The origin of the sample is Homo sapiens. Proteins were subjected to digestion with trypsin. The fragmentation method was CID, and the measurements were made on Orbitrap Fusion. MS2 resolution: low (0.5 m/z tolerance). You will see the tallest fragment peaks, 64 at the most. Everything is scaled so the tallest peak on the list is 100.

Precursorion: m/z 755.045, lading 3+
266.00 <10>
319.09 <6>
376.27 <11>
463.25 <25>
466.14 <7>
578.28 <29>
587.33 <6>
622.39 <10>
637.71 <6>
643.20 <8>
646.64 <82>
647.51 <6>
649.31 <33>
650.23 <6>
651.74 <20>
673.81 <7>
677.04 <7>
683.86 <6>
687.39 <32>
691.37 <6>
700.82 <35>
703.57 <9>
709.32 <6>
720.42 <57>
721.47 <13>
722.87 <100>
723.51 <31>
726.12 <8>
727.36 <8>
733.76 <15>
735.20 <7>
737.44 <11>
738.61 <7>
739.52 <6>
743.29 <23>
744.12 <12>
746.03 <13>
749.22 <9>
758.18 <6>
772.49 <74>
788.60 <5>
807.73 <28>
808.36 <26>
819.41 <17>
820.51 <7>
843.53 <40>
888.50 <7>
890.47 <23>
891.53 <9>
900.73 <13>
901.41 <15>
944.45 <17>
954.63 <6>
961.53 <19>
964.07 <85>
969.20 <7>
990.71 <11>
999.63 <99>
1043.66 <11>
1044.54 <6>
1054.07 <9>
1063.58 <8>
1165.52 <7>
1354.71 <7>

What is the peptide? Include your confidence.
HQAPC(cam)GPQAFAHAAVAADSK(tmt)
Confidence: firm, 99%

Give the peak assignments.
376.27: y(1), 463.25: y(2), 578.28: y(3), 649.31: y(4), 720.42: y(5), 819.41: y(6), 890.47: y(7), 961.53: y(8), 964.07: y(17)^2, 999.63: y(18)^2, 1063.58: y(19)^2, 709.32: y(19)^3, 266.00: b(2), 1165.52: b(11), 651.74: b(12)^2, 687.39: b(13)^2, 722.87: b(14)^2, 772.49: b(15)^2, 807.73: b(16)^2, 843.53: b(17)^2, 901.41: b(18)^2, 319.09: b(3)-H2O, 944.45: b(19)^2 or y(8)-NH3, 650.23: y(4) iso1, 721.47: y(5) iso1, 820.51: y(6) iso1, 891.53: y(7) iso1

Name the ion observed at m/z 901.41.
m/z 901.41 is identified as b(18)^2, representing the first 18 residues (HQAPCGPQAFAHAAVAAD), charge 2+.

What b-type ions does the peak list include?
b2, b11, b12, b13, b14, b15, b16, b17 and b18.

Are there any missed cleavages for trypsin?
No site was missed.

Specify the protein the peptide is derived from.
Glutathione hydrolase 5 proenzyme (GGT5, P36269), residues 32 to 51.